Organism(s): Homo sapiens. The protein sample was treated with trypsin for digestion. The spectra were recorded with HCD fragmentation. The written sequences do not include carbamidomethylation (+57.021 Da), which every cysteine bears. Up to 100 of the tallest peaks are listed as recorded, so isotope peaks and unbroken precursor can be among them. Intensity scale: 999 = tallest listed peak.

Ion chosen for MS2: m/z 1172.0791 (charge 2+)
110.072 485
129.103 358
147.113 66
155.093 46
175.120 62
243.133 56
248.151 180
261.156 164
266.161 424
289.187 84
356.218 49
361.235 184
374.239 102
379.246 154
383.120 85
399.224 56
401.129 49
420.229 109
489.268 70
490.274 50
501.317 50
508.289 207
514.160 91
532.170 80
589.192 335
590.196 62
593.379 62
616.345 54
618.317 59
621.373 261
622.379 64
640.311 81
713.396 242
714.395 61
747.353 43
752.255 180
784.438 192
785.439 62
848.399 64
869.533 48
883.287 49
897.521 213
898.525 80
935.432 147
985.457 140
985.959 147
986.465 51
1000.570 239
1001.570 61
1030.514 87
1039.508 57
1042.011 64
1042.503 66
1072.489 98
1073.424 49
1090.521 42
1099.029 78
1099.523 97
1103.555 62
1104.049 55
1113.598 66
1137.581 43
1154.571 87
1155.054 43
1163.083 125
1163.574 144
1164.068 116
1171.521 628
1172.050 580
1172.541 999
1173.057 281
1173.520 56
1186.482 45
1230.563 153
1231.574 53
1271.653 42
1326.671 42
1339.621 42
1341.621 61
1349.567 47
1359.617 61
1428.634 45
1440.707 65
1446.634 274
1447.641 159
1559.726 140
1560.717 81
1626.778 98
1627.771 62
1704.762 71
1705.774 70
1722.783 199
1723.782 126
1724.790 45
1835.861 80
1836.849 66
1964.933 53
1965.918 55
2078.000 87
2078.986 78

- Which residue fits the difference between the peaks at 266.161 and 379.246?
  The two peaks differ by 113.085; this matches leucine or isoleucine (L/I), residue mass 113.084.

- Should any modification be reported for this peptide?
  The answer is no.

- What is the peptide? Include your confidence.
  * HKLEIYISEGTHSTEEDINK (99%)

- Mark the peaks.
  110.072 (H immonium); 266.161 (b2); 129.103 (y1-H2O); 1446.634 (y13); 621.373 (b5); 897.521 (b7); 508.289 (b4); 1722.783 (y15); 784.438 (b6); 361.235 (b3-H2O); 248.151 (b2-H2O); 261.156 (y2); 1447.641 (y13 iso1); 379.246 (b3); 1230.563 (y11); 935.432 (y8); 985.959 (b17++ iso1); 1163.574 (prec-H2O++ iso1); 985.457 (b17++); 1559.726 (y14); 1723.782 (y15 iso1); 1163.083 (prec-H2O++); 1164.068 (prec-H2O++ iso2); 374.239 (y3); 1072.489 (y9); 1099.523 (b19++ iso1); 2078.000 (y18); 1560.717 (y14 iso1); 898.525 (b7 iso1); 1835.861 (y16); 2078.986 (y18 iso1); 1099.029 (b19++); 1704.762 (y15-H2O); 1705.774 (y15-H2O iso1); 489.268 (y4); 147.113 (y1); 1042.503 (b18++ iso1); 1113.598 (b9); 1042.011 (b18++); 622.379 (b5 iso1); 848.399 (y7); 593.379 (a5); 1103.555 (y19++); 785.439 (b6 iso1); 1359.617 (y12); 618.317 (y5); 1039.508 (y18++); 243.133 (LE internal); 1104.049 (y19++ iso1); 1964.933 (y17); 1231.574 (y11 iso1); 986.465 (b17++ iso2); 356.218 (LEI internal); 1724.790 (y15 iso2); 1428.634 (y13-H2O); 747.353 (y6); 1271.653 (b11); 1090.521 (b19-NH3++)

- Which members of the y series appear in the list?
  y1, y2, y3, y4, y5, y6, y7, y8, y9, y11, y12, y13, y14, y15, y16, y17, y18 and y19.

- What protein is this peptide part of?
  Cytosolic iron-sulfur assembly component 2A (CIAO2A, Q9H5X1), residues 112 to 131.

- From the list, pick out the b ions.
  b2, b3, b4, b5, b6, b7, b9, b11, b17, b18 and b19.